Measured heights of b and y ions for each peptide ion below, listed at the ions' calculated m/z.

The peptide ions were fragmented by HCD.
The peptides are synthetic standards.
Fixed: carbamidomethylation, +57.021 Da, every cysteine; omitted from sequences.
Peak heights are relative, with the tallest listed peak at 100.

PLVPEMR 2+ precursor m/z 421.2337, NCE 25
175.119; 3 y1 | 211.144; 79 b2 | 266.631; 4 y4^2+ | 306.159; 15 y2 | 310.213; 22 b3 | 316.165; 4 y5^2+ | 435.202; 1 y3 | 532.255; 100 y4 |
536.308; 1 b5 | 631.323; 53 y5 | 744.407; 21 y6

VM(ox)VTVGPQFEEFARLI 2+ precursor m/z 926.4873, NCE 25
245.186; 1 y2 | 247.111; 79 b2 | 346.180; 43 b3 | 401.287; 10 y3 | 447.227; 42 b4 | 472.324; 10 y4 | 546.296; 19 b5 | 603.317; 12 b6 |
619.393; 8 y5 | 625.332; 6 y10^2+ | 653.843; 4 y11^2+ | 700.370; 1 b7 | 703.377; 4 y12^2+ | 748.435; 7 y6 | 753.901; 4 y13^2+ | 803.435; 7 y14^2+ |
804.398; 3 b14^2+ | 828.428; 1 b8 | 860.940; 3 b15^2+ | 876.953; 3 y15^2+ | 877.478; 9 y7 | 975.497; 2 b9 | 1024.546; 6 y8 | 1104.539; 1 b10 |
1152.605; 1 y9 | 1233.582; 1 b11 | 1249.658; 37 y10 | 1306.679; 100 y11 | 1380.650; 1 b12 | 1405.747; 23 y12 | 1451.688; 1 b13 | 1506.795; 21 y13 |
1605.864; 16 y14 | 1607.789; 1 b14

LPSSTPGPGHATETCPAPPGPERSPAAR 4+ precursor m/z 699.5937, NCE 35
175.119; 28 y1 | 211.144; 19 b2 | 246.156; 1 y2 | 298.176; 7 b3 | 329.193; 5 y6^2+ | 346.521; 2 y10^3+ | 378.872; 7 y11^3+ | 385.208; 3 b4 |
414.246; 7 y4 | 434.902; 1 y13^3+ | 442.241; 3 y8^2+ | 466.235; 5 b10^2+ | 470.752; 4 y9^2+ | 486.256; 4 b5 | 488.246; 1 y14^3+ | 501.278; 8 y5 |
501.754; 1 b11^2+ | 519.278; 17 y10^2+ | 567.804; 71 y11^2+ | 603.323; 11 y12^2+ | 640.330; 3 b7 | 651.849; 100 y13^2+ | 657.379; 4 y6 | 667.323; 2 b14^2+ |
667.990; 12 y19^3+ | 686.997; 3 y20^3+ | 719.348; 32 y21^3+ | 731.865; 28 y14^2+ | 738.355; 19 y22^3+ | 747.338; 7 b15^2+ | 765.699; 8 b23^3+ | 770.706; 96 y23^3+ |
782.388; 45 y15^2+ | 794.404; 2 b9 | 804.389; 8 y24^3+ | 831.383; 3 b17^2+ | 833.400; 3 y25^3+ | 846.910; 21 y16^2+ | 850.740; 3 b26^3+ | 862.410; 9 y26^3+ |
894.761; 2 y27^3+ | 897.434; 66 y17^2+ | 931.463; 2 b10 | 932.952; 63 y18^2+ | 1001.482; 17 y19^2+ | 1002.500; 11 b11 | 1029.992; 11 y20^2+ | 1037.549; 3 y10 |
1069.994; 2 b22^2+ | 1078.519; 10 y21^2+ | 1107.029; 13 y22^2+ | 1134.601; 6 y11 | 1148.045; 1 b23^2+ | 1155.556; 17 y23^2+

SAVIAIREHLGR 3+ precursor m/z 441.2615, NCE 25
159.076; 18 b2 | 175.119; 1 y1 | 232.140; 1 y2 | 258.145; 13 b3 | 345.224; 1 y3 | 371.229; 1 b4 | 384.217; 2 y6^2+ | 440.759; 11 y7^2+ |
442.266; 1 b5 | 476.278; 60 y8^2+ | 482.283; 1 y4 | 532.820; 100 y9^2+ | 555.350; 1 b6 | 574.333; 1 b11^2+ | 582.354; 81 y10^2+ | 611.326; 1 y5 |
617.873; 8 y11^2+